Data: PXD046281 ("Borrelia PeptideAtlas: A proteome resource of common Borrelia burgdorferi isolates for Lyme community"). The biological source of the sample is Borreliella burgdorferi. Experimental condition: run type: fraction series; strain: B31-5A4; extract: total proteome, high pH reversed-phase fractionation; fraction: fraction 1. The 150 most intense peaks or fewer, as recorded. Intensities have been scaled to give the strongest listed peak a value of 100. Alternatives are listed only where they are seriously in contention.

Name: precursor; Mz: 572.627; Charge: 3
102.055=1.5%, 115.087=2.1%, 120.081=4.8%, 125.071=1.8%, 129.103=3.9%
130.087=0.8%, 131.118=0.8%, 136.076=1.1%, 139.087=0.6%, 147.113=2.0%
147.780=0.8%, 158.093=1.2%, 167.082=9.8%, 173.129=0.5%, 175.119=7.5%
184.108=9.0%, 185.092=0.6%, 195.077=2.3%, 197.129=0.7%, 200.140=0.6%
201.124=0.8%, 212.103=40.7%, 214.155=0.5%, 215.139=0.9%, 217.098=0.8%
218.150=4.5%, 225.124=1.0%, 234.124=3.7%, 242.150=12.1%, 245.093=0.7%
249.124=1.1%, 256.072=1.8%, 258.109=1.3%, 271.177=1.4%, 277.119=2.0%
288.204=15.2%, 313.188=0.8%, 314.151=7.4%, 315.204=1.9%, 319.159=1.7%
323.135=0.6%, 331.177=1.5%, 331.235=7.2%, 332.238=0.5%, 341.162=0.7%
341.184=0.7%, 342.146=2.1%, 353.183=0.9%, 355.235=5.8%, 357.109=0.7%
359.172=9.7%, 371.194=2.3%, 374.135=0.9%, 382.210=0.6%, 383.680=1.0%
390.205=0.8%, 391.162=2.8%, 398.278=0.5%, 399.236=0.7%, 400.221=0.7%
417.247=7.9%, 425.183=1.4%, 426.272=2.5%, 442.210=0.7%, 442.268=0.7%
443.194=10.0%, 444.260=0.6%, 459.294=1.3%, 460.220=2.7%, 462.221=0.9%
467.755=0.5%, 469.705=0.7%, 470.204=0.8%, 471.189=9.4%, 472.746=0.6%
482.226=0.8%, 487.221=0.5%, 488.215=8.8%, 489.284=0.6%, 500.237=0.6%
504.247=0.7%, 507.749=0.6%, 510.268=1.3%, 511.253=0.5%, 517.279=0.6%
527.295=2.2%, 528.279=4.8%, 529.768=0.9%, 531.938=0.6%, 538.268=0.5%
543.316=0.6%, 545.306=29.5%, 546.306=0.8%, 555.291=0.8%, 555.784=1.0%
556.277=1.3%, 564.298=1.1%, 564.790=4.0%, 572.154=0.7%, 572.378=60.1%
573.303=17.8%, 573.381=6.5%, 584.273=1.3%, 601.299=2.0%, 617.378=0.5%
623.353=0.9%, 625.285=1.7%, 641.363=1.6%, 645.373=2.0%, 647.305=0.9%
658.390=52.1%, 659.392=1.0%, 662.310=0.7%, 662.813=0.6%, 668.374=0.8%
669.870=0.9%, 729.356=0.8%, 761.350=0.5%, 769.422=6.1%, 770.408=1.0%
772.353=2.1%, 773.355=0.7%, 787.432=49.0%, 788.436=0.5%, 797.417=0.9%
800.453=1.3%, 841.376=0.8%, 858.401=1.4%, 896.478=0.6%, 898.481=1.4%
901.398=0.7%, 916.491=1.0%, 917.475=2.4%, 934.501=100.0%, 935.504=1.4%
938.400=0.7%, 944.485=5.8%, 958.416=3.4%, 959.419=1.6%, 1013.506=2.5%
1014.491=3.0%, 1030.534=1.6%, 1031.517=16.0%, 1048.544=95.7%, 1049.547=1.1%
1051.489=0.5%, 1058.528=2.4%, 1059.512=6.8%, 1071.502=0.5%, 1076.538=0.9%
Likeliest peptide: unknown